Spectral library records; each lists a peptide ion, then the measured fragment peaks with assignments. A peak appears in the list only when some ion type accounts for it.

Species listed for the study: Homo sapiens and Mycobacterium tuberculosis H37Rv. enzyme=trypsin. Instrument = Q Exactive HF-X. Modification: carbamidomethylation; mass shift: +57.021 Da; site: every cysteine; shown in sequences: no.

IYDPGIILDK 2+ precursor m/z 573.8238
(129.103 15) y1-H2O
(130.087 9) y1-NH3
(136.076 80) Imm-Y
(147.113 11) y1
(249.160 71) a2
(262.140 6) y2
(268.166 19) internal PGI
(277.155 18) b2
(375.224 20) y3
(378.237 17) y7²⁺
(381.250 19) internal PGII
(383.194 10) internal DPGI
(392.182 8) b3
(488.309 18) y4
(494.334 10) internal PGIIL
(609.360 14) internal PGIILD
(658.413 13) y6
(737.462 6) y7-H2O
(755.467 100) y7
(870.496 29) y8
(1033.558 15) y9
Conf.: secure

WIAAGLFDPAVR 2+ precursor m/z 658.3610
(120.081 28) Imm-F
(159.092 30) Imm-W
(175.119 13) y1
(272.176 89) a2
(300.171 21) b2
(371.208 16) b3
(442.277 100) y4
(704.373 10) y6
(874.477 18) y8
(945.516 26) y9
(1016.552 85) y10
Conf.: secure